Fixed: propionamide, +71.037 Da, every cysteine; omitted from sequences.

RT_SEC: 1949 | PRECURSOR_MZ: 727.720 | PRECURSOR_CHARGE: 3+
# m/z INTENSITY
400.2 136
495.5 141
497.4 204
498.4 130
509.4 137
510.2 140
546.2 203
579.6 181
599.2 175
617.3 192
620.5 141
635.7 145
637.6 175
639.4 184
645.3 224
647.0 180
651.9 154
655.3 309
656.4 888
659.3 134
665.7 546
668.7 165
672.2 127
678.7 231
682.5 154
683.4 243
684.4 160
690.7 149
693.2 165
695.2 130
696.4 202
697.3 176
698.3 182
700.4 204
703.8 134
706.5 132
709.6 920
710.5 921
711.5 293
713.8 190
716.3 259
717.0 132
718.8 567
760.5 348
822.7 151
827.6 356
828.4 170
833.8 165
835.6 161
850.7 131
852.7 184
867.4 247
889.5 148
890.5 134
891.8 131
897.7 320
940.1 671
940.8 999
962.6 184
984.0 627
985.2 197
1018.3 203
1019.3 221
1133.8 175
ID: SKSPKPVKPVEDEDEAGLQK [near certain]
Calculated monoisotopic mass: 2180.1325 Da; Share of listed intensity explained: 31%; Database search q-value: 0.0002; Protein match: Protocadherin-1 (PCDH1, Q08174); Residues: 916-935; Taxon: Homo sapiens; Observed mass: 2180.138 Da; Order not shown by the fragments: S1-K2, P6-K8, P9-D12, E15-G17, L18-Q19
Fragment ions:
400.2  b4+
645.3  y6+
647.0  b12++
656.4  y18+++ or y12-H2O++
665.7  y12++
706.5  b7-H2O+
760.5  y7+
827.6  y15++
852.7  b8+
889.5  y8+
891.8  y16++
897.7  b17++
940.1  y17++
984.0  y18++
1018.3  b19++

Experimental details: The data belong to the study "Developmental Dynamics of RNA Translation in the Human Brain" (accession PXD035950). The biological material was derived from Homo sapiens. Sample details: material: neurons. Enzymatic digestion was performed using trypsin. Setup: LTQ Orbitrap Velos, CID. Fragments were measured at unit resolution, so match them within 0.5 m/z.